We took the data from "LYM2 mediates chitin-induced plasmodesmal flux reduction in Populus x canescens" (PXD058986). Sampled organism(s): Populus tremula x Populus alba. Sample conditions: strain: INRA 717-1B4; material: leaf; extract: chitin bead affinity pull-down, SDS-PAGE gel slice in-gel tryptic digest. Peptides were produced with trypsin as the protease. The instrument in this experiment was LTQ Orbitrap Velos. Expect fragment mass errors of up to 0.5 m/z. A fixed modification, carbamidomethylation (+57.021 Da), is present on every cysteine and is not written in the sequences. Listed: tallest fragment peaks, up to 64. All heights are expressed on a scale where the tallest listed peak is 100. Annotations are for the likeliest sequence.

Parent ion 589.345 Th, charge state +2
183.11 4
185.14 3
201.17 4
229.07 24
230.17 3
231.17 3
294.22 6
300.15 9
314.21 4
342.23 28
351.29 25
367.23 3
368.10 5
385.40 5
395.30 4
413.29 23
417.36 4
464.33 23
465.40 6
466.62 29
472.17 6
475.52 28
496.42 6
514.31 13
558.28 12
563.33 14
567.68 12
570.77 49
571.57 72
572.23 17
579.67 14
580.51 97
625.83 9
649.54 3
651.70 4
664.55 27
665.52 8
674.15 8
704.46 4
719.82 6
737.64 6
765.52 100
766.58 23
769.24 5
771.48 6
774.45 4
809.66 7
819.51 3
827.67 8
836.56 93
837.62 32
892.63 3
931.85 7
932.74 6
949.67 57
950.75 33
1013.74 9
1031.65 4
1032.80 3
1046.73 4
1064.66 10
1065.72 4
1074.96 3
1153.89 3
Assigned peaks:
294.22: y2 +FK
351.29: y3 +G
464.33: y4 +L
563.33: y5 +V
664.55: y6 +T
765.52: y7 +T
836.56: y8 +A
949.67: y9 +I
475.52: y9++
1064.66: y10 +D
229.07: b2 +ID
342.23: b3 +I
413.29: b4 +A
514.31: b5 +T
827.67: b8 +TVL
1031.65: b10 +GF
819.51: y8-NH3
1046.73: y10-H2O
395.30: b4-H2O
496.42: b5-H2O
809.66: b8-H2O
1013.74: b10-H2O
201.17: a2
314.21: a3
385.40: a4
580.51: precursor-H2O++
465.40: y4 M+1
665.52: y6 M+1
766.58: y7 M+1
837.62: y8 M+1
950.75: y9 M+1
1032.80: b10 M+1
1065.72: y10 M+1
Sequence: IDIATTVLGFK
Posterior probability: 99%
Mods: none
Formula: C55H92N12O16
Share of listed intensity explained: 70%
Bond coverage: 10 of 10
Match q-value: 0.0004